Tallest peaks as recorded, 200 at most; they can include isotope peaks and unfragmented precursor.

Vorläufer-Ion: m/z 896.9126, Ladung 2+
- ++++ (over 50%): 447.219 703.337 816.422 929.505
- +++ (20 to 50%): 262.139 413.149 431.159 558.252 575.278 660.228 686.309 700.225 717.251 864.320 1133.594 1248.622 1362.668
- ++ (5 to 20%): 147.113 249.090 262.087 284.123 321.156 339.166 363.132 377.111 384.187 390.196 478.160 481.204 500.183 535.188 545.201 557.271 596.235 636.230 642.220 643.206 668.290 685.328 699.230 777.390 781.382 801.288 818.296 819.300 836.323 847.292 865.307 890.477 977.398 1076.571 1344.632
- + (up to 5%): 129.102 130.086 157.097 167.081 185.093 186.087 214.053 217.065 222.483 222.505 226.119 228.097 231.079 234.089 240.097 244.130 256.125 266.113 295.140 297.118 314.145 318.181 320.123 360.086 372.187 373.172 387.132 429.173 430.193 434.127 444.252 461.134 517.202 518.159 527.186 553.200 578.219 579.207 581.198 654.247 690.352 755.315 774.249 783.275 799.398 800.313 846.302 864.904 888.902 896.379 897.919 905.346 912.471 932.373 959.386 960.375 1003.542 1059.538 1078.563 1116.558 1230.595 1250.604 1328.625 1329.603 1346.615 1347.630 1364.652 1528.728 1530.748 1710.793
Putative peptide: [-17.0265]-QATM[+15.9949]NDGFILQQGQDK
Estimated confidence: almost certain, 99%
Runners-up: -
PTMs: cyclisation to pyroglutamate on the N-terminus and oxidation on M4; Explained intensity: 80%; Bond coverage: 13 of 15; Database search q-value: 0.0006; Neutral mass: 1791.811 Da
Peaks accounted for: 129.102: y1-H2O+, 130.086: y1-NH3+, 147.113: y1+, 186.087: QG internal, 231.079: TM[+15.9949]-H2O internal, 234.089: M[+15.9949]N-CO internal, 244.130: y2-H2O+, 249.090: TM[+15.9949] internal, 262.087: M[+15.9949]N internal, 262.139: y2+, 266.113: b3-H2O+, 284.123: b3+, 314.145: QQG internal, 318.181: GFI internal, 320.123: DGF internal, 363.132: TM[+15.9949]N internal, 372.187: y3-H2O+, 373.172: y3-NH3+, 377.111: M[+15.9949]ND internal, 390.196: y3+, 413.149: b4-H2O+, 429.173: QGQD internal, 430.193: y4-NH3+, 431.159: b4+, 447.219: y4+, 478.160: TM[+15.9949]ND internal, 481.204: b5-CH4SO+, 527.186: b5-H2O+, 545.201: b5+, 557.271: y5-H2O+, 558.252: y5-NH3+, 575.278: y5+, 596.235: b6-CH4SO+, 642.220: b6-H2O+, 643.206: b6-NH3+, 660.228: b6+, 685.328: y6-H2O+, 686.309: y6-NH3+, 700.225: b7-NH3+, 703.337: y6+, 717.251: b7+, 799.398: y7-NH3+, 816.422: y7+, 836.323: a8+, 846.302: b8-H2O+, 847.292: b8-NH3+, 864.320: b8+, 912.471: y8-NH3+, 929.505: y8+, 959.386: b9-H2O+, 960.375: b9-NH3+, 977.398: b9+, 1059.538: y9-NH3+, 1076.571: y9+, 1116.558: y10-NH3+, 1133.594: y10+, 1248.622: y11+, 1346.615: b12+, 1362.668: y12+

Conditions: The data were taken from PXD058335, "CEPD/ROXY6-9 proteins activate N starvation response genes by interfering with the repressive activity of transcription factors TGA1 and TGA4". Organism(s): Arabidopsis thaliana. The sample: strain: Col-0; material: root; treatment: biotin 150 µM, 1 h; extract: streptavidin pull-down of biotinylated proteins. Proteins were subjected to digestion with trypsin. Spectrometer: Q Exactive HF. The software merged each recognised isotope cluster into one peak at charge 1.